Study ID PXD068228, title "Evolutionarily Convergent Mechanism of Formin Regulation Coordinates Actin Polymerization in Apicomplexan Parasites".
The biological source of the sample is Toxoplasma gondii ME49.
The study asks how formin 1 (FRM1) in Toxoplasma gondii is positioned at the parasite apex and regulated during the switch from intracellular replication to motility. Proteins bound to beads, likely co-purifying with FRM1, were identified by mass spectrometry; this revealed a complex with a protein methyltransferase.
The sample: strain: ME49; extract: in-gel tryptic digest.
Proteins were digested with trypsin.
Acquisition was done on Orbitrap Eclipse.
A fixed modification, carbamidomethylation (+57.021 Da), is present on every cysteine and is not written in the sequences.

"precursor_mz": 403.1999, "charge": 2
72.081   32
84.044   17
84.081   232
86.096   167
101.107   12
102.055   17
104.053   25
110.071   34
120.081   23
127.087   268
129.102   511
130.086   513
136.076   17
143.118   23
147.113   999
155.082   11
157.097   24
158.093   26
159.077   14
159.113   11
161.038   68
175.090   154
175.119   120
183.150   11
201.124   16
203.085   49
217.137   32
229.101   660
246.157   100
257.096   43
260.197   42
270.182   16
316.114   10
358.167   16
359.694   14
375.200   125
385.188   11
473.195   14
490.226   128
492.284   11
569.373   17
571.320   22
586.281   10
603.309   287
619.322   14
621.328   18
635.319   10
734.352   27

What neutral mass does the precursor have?
M = (m/z − 1.00728) × 2 = 804.385 Da.

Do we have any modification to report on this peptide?
No modifications to list.

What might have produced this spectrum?
AMLDEAR
Posterior probability: 0.90

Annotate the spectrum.
175.119 is y1; 246.157 is y2; 375.200 is y3; 490.226 is y4; 603.309 is y5; 734.352 is y6; 203.085 is b2; 158.093 is y1-NH3; 473.195 is y4-NH3; 586.281 is y5-NH3; 175.090 is a2; 316.114 is internal DEA; 84.044 is immonium E-H2O; 86.096 is immonium L/I; 102.055 is immonium E; 104.053 is immonium M